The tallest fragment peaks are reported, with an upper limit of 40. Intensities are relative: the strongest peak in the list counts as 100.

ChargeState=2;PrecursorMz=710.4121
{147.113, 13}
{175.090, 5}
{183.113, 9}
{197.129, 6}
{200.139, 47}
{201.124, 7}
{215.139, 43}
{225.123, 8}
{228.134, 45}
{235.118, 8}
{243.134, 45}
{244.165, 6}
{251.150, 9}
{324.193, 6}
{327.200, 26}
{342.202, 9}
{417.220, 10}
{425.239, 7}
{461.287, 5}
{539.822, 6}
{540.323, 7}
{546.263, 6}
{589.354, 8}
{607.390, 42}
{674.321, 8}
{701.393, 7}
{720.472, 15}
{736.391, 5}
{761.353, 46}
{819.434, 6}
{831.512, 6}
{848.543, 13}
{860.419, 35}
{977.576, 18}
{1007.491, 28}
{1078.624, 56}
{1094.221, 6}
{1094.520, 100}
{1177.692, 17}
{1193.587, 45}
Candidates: {"ELVTEQLPHLLK": "firm, 99%"}
Elemental formula: C65H110N16O19; Error: -2.6 ppm; Intensity explained: 39%; Order not shown by the fragments: E1-L2, P8-L11
Fragment assignments:
y_1 +K: 147.11
y_5: 607.39
y_6 +L: 720.47
y_7 +Q: 848.54
y_8 +E: 977.58
y_9 +T: 1078.62
y_10 +V: 1177.69
y_10^2: 589.35
b_2 +EL: 243.13
b_3 +V: 342.20
y_7-NH3: 831.51
b_2-H2O: 225.12
b_3-H2O: 324.19
b_4-H2O: 425.24
a_2: 215.14
LPHL internal: 461.29
Probably mixed in: NLVSFVSQEAGNR (2+), giving b_2 228.13, b_3 327.20, y_4 417.22, y_5 546.26, y_6 674.32, y_7 761.35, y_8 860.42, y_9 1007.49, y_10 1094.52, y_11 1193.59

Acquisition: Organism of origin: Cricetulus griseus. Sample details: strain: CHO-K1 (monoclonal antibody producing); material: cells; medium: SFM-II; treatment: 37 °C (no shift). Proteolysis was carried out with trypsin. Precursors were fragmented using HCD; instrument: Orbitrap Eclipse.